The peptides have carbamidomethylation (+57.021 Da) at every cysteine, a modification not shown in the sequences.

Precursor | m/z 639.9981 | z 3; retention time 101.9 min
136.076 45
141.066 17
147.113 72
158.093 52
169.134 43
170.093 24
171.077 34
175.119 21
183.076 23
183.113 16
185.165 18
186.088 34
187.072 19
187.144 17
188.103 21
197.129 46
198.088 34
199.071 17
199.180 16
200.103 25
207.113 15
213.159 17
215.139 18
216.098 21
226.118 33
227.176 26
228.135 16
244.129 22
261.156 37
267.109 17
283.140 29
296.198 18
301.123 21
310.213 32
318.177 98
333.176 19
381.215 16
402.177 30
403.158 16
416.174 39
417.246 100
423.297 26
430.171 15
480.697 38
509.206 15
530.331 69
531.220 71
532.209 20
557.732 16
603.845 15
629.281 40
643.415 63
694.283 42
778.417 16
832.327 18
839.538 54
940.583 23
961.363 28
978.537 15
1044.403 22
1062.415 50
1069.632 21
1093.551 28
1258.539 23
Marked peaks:
y(4) 417.246
y(3) 318.177
y(1) 147.113
b(5)-H2O 531.220
y(5) 530.331
y(6) 643.415
y(8) 839.538
b(9)-NH3 1062.415
int PV 197.129
imm. Y 136.076
int PV-CO 169.134
b(6)-H2O 694.283
b(11)-H2O++ 629.281
b(7)-H2O++ 416.174
b(8)-H2O++ 480.697
y(2) 261.156
b(2)-H2O 198.088
int PVI 310.213
b(4)-H2O 402.177
b(8)-NH3 961.363
int IL 227.176
int PVIL 423.297
y(9) 940.583
b(11)-NH3 1258.539
y(2)-NH3 244.129
a(2) 188.103
b(2) 216.098
y(10) 1069.632
b(5)-NH3 532.209
int GE 187.072
b(7)-NH3 832.327
int VI-CO 185.165
int HE 267.109
b(2)-NH3 199.071
int VI 213.159
b(4)-NH3 403.158
int IL-CO 199.180
y(14)++ 778.417
int EYH 430.171
y(11)++ 603.845
First choice: QSFGEYHETPVILVGNK [99%]
Mods: none
Formula: C87H132N22O27
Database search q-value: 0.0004
From protein: Mitochondrial Rho GTPase 1 (miro-1, Q94263)
Location: 108-124
Species: Caenorhabditis elegans
Precursor neutral mass: 1916.972 Da
Order not shown by the fragments: Q1-S2, G4-Y6, P10-V11

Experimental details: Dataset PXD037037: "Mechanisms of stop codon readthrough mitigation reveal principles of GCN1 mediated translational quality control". Organisms in this study: Caenorhabditis elegans and Homo sapiens. For digestion, trypsin was used. Instrument: Q Exactive HF, HCD.